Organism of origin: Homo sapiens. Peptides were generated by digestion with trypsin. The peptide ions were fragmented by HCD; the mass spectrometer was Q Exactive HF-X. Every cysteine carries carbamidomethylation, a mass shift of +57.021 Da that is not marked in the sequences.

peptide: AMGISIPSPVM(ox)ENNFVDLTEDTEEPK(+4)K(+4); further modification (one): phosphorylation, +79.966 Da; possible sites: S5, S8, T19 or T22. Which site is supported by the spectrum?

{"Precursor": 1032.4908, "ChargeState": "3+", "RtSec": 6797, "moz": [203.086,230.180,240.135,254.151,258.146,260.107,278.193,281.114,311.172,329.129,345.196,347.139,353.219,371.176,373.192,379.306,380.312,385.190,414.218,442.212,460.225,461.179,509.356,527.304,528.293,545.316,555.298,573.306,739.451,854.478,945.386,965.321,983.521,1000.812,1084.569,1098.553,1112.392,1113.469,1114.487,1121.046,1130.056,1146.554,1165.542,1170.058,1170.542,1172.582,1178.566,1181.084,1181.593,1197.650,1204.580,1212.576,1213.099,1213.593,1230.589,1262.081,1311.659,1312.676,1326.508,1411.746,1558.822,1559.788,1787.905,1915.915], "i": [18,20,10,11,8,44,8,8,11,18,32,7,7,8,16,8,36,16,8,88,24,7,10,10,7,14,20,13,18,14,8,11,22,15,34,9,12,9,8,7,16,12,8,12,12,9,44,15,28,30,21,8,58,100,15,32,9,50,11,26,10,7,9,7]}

Placement on S8 fits b_5 at 460.225, b_6 at 573.306 and y_21++ at 1262.081; placement on S5 does not. ion(s): y_9 at 1084.569, y_10 at 1197.650 and y_11 at 1312.676 | fits: S8 | does not fit: T19. For y_9 at 1084.569, y_10 at 1197.650 and y_11 at 1312.676, S8 gives a match and placement on T22 gives none. AMGISIPS(ph)PVM(ox)ENNFVDLTEDTEEPK(+4)K(+4), modified at S8.

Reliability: 99%
Assigned peaks: 380.31 y_3 +PK(+4)K(+4), 509.36 y_4 +E, 739.45 y_6 +TE, 854.48 y_7 +D, 983.52 y_8 +E, 1084.57 y_9 +T, 1197.65 y_10 +L, 1312.68 y_11 +D, 1411.75 y_12 +V, 1558.82 y_13 +F, 1130.06 y_19++, 1262.08 y_21++ +PS(ph), 203.09 b_2 +AM, 260.11 b_3 +G, 373.19 b_4 +I, 460.23 b_5 +S, 573.31 b_6 +I, 1121.05 y_19-H2O++, 1213.10 y_21-H3PO4++, 442.21 b_5-H2O, 555.30 b_6-H2O, 345.20 a_4, 545.32 a_6, 230.18 PK(+4) internal, 240.14 GIS-H2O internal, 258.15 GIS internal, 461.18 PS(ph)PV internal, 1213.59 y_21-H3PO4++ iso1